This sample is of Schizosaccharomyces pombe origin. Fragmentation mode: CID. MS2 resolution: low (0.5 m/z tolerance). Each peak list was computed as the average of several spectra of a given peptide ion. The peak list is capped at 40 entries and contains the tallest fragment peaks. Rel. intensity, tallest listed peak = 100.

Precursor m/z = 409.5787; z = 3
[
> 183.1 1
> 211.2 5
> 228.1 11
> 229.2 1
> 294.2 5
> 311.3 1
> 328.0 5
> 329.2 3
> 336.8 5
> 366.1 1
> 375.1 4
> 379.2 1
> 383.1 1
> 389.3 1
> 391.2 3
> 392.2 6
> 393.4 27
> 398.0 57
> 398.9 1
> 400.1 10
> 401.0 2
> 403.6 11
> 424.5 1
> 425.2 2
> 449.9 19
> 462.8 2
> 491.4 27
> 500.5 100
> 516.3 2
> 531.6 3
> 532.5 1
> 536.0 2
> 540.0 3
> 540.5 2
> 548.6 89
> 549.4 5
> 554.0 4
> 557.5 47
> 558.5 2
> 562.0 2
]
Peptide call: INTLIRPNGTK (secure, 99%)
PTMs: none
Chemical formula: C53H95N17O16
Intensity explained: 53%
Cleavages seen: 5 of 10
Peaks accounted for:
  211.2 b2-NH3
  228.1 b2
  336.8 y6^2+
  393.4 y7^2+
  403.6 precursor-H2O^3+
  425.2 b4-NH3
  449.9 y8^2+
  491.4 y9-H2O^2+
  500.5 y9^2+
  557.5 y10^2+